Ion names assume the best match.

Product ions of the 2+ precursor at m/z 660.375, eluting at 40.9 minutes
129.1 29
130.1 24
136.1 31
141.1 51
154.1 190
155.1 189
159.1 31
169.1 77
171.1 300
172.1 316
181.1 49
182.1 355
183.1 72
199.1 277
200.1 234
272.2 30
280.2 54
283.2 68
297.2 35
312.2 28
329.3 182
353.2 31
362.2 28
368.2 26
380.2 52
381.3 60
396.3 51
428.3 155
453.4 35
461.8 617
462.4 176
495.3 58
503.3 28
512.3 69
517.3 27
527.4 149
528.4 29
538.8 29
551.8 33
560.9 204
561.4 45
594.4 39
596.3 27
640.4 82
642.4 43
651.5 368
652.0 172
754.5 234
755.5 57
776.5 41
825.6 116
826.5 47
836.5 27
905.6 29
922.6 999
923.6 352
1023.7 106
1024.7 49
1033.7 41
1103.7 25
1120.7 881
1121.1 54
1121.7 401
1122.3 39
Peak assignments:
m/z 272.2: y2 +PR
m/z 329.3: y3 +G
m/z 428.3: y4 +V
m/z 527.4: y5 +V
m/z 640.4: y6 +L
m/z 754.5: y7 +N
m/z 825.6: y8 +A
m/z 922.6: y9 +P
m/z 461.8: y9²⁺
m/z 1023.7: y10 +T
m/z 512.3: y10²⁺
m/z 1120.7: y11 +P
m/z 560.9: y11²⁺
m/z 200.1: b2 +QA
m/z 297.2: b3 +P
m/z 495.3: b5 +TP
m/z 312.2: y3-NH3
m/z 905.6: y9-NH3
m/z 1103.7: y11-NH3
m/z 182.1: b2-H2O
m/z 280.2: b3-NH3
m/z 380.2: b4-H2O
m/z 381.3: b4-NH3
m/z 776.5: b8-NH3
m/z 172.1: a2
m/z 651.5: precursor-H2O²⁺
m/z 528.4: y5+i
m/z 755.5: y7+i
m/z 826.5: y8+i
m/z 923.6: y9+i
m/z 1024.7: y10+i
Leading candidate: QAPTPANLVVGPR [almost certain]
Explained intensity: 69%; Backbone bonds with an ion: 10 of 12; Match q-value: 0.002; From protein: Serine/arginine repetitive matrix protein 2 (Srrm2, Q8BTI8); Residues: 2283-2295; Neutral mass: 1318.735 Da; Order not shown by the fragments: Q1-A2, P12-R13

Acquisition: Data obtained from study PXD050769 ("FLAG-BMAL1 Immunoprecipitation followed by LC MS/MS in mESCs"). This one is from Mus musculus. Peptides were generated by digestion with trypsin. Tandem mass spectra were obtained on LTQ Orbitrap by means of HCD fragmentation. MS2 resolution: low (0.5 m/z tolerance).